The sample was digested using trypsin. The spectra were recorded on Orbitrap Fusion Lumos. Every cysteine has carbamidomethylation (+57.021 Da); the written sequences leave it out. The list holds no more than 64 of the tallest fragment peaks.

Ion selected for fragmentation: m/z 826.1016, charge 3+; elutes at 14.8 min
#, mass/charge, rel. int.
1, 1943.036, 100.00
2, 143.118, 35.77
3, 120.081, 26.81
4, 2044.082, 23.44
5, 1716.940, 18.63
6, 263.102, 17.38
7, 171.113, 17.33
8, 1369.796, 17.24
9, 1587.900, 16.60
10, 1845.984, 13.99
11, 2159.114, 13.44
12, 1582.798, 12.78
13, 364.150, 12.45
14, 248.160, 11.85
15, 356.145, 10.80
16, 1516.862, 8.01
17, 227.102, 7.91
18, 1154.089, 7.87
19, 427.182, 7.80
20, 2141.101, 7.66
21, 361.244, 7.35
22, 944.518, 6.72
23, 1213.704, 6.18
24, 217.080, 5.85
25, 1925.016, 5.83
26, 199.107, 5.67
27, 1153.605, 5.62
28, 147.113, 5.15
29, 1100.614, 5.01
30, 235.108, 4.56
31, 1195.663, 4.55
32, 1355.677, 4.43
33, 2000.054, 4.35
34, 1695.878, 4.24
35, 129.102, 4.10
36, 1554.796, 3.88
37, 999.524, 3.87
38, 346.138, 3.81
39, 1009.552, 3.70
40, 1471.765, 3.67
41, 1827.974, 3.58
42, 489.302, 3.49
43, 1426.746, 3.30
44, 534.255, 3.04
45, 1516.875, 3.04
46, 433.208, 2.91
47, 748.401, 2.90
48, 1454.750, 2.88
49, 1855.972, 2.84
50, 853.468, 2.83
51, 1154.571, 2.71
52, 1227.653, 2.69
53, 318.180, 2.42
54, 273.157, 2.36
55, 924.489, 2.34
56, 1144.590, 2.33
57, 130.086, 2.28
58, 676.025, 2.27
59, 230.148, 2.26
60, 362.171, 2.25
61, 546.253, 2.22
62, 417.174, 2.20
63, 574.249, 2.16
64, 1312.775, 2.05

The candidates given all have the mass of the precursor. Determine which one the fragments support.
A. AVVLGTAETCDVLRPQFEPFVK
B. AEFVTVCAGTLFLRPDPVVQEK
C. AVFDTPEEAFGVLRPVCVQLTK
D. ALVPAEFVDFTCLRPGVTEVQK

AVFDTPEEAFGVLRPVCVQLTK, choice C. b and y ions matched in the spectrum: 4 for A, 1 for B, 21 for C and 1 for D.

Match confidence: 0.99
Matched peaks:
- imm F, 120.08
- y1-H2O, 129.10
- y1-NH3, 130.09
- a2, 143.12
- y1, 147.11
- b2, 171.11
- int(TP), 199.11
- int(DT), 217.08
- int(PE), 227.10
- y2-H2O, 230.15
- int(FD-CO), 235.11
- y2, 248.16
- int(FD), 263.10
- b3, 318.18
- int(FDT-H2O), 346.14
- int(PEE), 356.15
- y3, 361.24
- int(VFD), 362.17
- int(FDT), 364.15
- int(PEEA), 427.18
- b4, 433.21
- y4, 489.30
- b5, 534.26
- int(PEEAF), 574.25
- y6, 748.40
- y8, 944.52
- y9, 1100.61
- y20-H2O++, 1144.59
- y10, 1213.70
- y11, 1312.78
- y12, 1369.80
- y13, 1516.86
- y14, 1587.90
- y15, 1716.94
- y16-H2O, 1827.97
- y16, 1845.98
- y17-H2O, 1925.02
- y17, 1943.04
- y18, 2044.08
- y19-H2O, 2141.10
- y19, 2159.11